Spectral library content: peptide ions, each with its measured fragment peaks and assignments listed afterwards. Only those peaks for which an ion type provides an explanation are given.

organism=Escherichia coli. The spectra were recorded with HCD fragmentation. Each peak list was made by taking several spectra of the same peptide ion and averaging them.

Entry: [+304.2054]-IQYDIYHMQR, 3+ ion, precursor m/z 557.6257
* 101.072 -> 30 immonium Q;
* 104.054 -> 5 immonium M;
* 110.072 -> 51 immonium H;
* 136.077 -> 100 immonium Y;
* 175.120 -> 24 y1+;
* 269.106 -> 6 internal HM;
* 273.135 -> 4 internal YH-CO;
* 279.099 -> 6 internal YD;
* 286.144 -> 18 y4++;
* 301.132 -> 9 internal YH;
* 303.178 -> 8 y2+;
* 305.211 -> 21 cleaved tag;
* 367.676 -> 5 y5++;
* 390.301 -> 6 a1+;
* 418.296 -> 48 b1+;
* 434.219 -> 20 y3+;
* 546.356 -> 22 b2+;
* 554.255 -> 5 y4-NH3+;
* 571.280 -> 28 y4+;
* 734.344 -> 22 y5+;
* 824.449 -> 25 b4+;
* 847.430 -> 9 y6+;
* 937.527 -> 5 b5+;
* 962.458 -> 9 y7+;
* 1125.514 -> 6 y8+
Estimated probability: 99%

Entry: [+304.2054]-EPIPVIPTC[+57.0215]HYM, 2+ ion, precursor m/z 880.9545
* 110.072 -> 100 immonium H;
* 133.044 -> 8 immonium C(cam);
* 136.076 -> 13 immonium Y;
* 169.134 -> 15 internal PV-CO;
* 181.098 -> 5 internal PT-H2O;
* 183.150 -> 7 internal PI-CO;
* 197.129 -> 19 internal PV;
* 199.108 -> 7 internal PT;
* 211.145 -> 7 internal PI;
* 270.103 -> 6 internal C[+57.0215]H-CO;
* 273.137 -> 8 internal HY-CO;
* 298.098 -> 12 internal C[+57.0215]H;
* 301.131 -> 11 internal HY;
* 305.211 -> 15 cleaved tag;
* 310.214 -> 9 internal IPV;
* 313.123 -> 7 y2+;
* 341.130 -> 9 internal PTC[+57.0215]-H2O;
* 359.139 -> 9 internal PTC[+57.0215];
* 406.258 -> 7 a1+;
* 434.254 -> 91 b1+;
* 450.184 -> 17 y3+;
* 461.163 -> 4 internal C[+57.0215]HY;
* 496.200 -> 13 internal PTC[+57.0215]H;
* 531.308 -> 11 b2+;
* 610.214 -> 5 y4+;
* 616.397 -> 11 a3+;
* 644.392 -> 35 b3+;
* 659.263 -> 8 internal PTC[+57.0215]HY;
* 808.314 -> 29 y6+;
* 812.516 -> 4 a5+;
* 840.516 -> 17 b5+;
* 953.600 -> 22 b6+;
* 1117.520 -> 8 y9+
Estimated probability: 99%

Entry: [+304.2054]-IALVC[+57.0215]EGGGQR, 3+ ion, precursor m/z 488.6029
* 101.072 -> 16 immonium Q;
* 102.056 -> 21 immonium E;
* 133.044 -> 40 immonium C(cam);
* 158.093 -> 12 y1-NH3+;
* 175.120 -> 54 y1+;
* 305.211 -> 52 cleaved tag;
* 417.224 -> 8 y4+;
* 418.296 -> 100 b1+;
* 461.337 -> 24 a2+;
* 474.244 -> 59 y5+;
* 602.421 -> 54 b3+;
* 603.286 -> 18 y6+;
* 763.325 -> 32 y7+;
* 764.318 -> 16 y7+ 13C
Estimated probability: 99%